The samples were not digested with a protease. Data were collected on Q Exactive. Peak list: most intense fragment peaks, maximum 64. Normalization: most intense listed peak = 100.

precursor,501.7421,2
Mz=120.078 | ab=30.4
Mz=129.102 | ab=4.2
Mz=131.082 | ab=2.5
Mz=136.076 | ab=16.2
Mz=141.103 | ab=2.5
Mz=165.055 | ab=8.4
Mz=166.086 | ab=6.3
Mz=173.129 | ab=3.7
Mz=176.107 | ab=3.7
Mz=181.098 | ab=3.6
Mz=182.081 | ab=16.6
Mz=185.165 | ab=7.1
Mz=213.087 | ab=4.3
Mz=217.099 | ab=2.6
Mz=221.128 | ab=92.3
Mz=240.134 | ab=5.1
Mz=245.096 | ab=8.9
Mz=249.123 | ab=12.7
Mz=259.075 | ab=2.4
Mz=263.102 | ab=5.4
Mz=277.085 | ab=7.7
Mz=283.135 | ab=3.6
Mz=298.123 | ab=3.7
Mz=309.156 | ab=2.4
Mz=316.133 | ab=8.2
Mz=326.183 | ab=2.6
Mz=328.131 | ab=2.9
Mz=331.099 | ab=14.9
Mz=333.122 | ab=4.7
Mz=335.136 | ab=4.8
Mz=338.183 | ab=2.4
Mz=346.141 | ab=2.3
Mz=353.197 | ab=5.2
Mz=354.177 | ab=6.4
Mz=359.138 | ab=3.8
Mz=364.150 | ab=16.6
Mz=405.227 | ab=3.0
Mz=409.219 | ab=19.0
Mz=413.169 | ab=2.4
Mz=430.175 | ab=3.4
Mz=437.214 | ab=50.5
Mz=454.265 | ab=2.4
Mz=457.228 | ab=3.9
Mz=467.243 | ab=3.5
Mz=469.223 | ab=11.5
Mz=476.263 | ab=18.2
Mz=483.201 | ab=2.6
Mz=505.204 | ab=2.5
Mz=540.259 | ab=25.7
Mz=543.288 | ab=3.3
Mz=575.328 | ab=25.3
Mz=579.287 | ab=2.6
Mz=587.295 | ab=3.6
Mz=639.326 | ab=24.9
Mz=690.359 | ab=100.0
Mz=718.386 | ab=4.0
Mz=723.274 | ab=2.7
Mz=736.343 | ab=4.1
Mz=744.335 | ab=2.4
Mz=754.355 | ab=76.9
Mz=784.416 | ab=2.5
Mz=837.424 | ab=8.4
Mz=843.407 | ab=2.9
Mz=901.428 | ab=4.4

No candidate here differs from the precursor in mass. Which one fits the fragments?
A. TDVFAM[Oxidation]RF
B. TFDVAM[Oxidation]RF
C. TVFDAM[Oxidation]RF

Result: B, TFDVAM[Oxidation]RF. The b and y ion matches total 4 for A, 8 for B and 4 for C.

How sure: confident
Fragment assignments:
- y6-CH4SO, 690.359
- a2, 221.128
- y6, 754.355
- y4, 540.259
- y5-CH4SO, 575.328
- y5, 639.326
- y4-CH4SO, 476.263
- b3, 364.150
- b2, 249.123
- y3, 469.223
- y7-CH4SO, 837.424
- y1, 166.086
- internal-FD, 263.102
- y7, 901.428
- y6-H2O, 736.343
- y3-CH4SO, 405.227
- b3-H2O, 346.141